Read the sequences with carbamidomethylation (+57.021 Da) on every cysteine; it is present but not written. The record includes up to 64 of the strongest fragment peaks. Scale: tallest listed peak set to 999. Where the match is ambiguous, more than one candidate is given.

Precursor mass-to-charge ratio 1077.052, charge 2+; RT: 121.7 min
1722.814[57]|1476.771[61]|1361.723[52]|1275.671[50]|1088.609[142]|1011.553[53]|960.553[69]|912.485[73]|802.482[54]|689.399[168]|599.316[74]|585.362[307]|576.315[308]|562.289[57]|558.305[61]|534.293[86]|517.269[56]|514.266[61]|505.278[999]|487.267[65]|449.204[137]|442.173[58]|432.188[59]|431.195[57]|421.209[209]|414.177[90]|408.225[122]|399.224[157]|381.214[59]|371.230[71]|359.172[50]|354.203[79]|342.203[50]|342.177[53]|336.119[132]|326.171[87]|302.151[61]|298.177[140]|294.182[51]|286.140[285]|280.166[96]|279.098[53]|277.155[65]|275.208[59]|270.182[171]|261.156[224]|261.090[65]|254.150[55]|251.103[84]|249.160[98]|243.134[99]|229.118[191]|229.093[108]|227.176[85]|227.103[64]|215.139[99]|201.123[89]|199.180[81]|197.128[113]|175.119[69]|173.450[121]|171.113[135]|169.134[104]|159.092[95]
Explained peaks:
y3 +GGK 261.156
y4 +F 408.225
y5 +P 505.278
y6 +A 576.315
y7 +L 689.399
y8 +I 802.482
y10 +GT 960.553
y12 +GA 1088.609
y16 1476.771
b2 +GL 171.113
b3 +V 270.182
b4 +E 399.224
b4-H2O 381.214
a4 371.230
int. PFG 302.151
int. LVE 342.203
int. PFGG 359.172
Peptide: GLVEMFDSSVGAGTILAPFGGK
ID confidence: almost certain, 99%
Molecular formula: C97H153N23O30S
Monoisotopic mass: 2152.0874 Da
Bonds covered: 12 of 21
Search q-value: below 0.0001
From protein: Phosphoribosylformylglycinamidine synthase (purL, D5RA32)
Location: 659-680
Species: Fusobacterium nucleatum
Observed mass: 2152.089 Da

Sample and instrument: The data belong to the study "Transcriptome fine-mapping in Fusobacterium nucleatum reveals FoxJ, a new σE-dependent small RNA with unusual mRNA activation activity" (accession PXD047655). organism=Fusobacterium nucleatum subsp. nucleatum ATCC 23726. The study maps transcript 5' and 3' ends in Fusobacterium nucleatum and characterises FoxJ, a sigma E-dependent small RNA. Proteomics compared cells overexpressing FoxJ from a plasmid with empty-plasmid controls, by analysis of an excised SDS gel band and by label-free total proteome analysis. Peptides were produced with trypsin as the protease. Instrument: Orbitrap Fusion (fragmentation by HCD).